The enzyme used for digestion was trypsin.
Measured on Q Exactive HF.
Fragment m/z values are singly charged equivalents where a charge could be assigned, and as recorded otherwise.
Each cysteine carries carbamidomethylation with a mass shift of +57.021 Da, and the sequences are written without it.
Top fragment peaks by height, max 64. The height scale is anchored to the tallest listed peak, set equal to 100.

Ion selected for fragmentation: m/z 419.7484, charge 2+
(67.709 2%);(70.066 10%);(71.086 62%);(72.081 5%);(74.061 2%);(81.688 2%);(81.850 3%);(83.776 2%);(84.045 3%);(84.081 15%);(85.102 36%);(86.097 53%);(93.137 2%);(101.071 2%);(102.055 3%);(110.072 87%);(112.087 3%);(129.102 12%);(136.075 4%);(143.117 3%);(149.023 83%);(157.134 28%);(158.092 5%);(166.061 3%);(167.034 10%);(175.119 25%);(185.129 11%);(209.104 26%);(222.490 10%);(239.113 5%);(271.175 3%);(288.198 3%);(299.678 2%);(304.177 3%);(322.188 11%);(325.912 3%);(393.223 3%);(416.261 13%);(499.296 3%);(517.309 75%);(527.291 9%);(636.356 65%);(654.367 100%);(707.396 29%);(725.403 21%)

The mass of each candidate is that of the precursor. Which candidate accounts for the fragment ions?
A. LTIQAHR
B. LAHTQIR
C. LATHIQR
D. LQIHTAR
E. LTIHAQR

Option: B; peptide: LAHTQIR. Matches among the b and y ions: 2 for A, 7 for B, 5 for C, 2 for D and 2 for E.

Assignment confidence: 99%
Annotation: {"immonium T": 74.061, "immonium Q-NH3": 84.045, "immonium L/I": 86.097, "immonium Q": 101.071, "immonium H": 110.072, "immonium R-NH3": 112.087, "a2+": 157.134, "y1-NH3+": 158.092, "y1+": 175.119, "b2+": 185.129, "internal AH": 209.104, "internal HT": 239.113, "y2-NH3+": 271.175, "b3-H2O+": 304.177, "b3+": 322.188, "y3+": 416.261, "y4-H2O+": 499.296, "y4+": 517.309, "y5-H2O+": 636.356, "y5+": 654.367, "y6-H2O+": 707.396, "y6+": 725.403}